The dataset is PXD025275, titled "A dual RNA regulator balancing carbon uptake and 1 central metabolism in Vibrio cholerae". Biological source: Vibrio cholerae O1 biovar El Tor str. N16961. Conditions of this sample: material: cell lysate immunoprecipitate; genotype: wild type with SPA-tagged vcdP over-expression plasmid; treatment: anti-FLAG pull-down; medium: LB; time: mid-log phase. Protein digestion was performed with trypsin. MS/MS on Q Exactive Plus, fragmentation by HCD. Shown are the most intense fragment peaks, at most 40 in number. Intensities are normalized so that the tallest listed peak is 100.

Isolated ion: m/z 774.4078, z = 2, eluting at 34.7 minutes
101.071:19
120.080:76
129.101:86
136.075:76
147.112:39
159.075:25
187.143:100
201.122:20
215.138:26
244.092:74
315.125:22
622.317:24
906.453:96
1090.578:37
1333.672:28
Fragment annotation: y1 +K (147.11); y5 (622.32); y8 +GQV (906.45); y10 +AL (1090.58); y12 +NE (1333.67); b2 +TI (215.14); y1-H2O (129.10); a2 (187.14); internal NE (244.09); Q immonium (101.07); F immonium (120.08)
Proposed peptides: {"TINEALGQVAQFEK": "90%"}
Mods: none
Precursor error: +1.2 ppm
Matched intensity: 81%
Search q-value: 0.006
Neutral mass: 1546.801 Da
Residues whose order the peaks leave open: T1-I2, N3-E4, A5-L6, G7-V9, A10-E13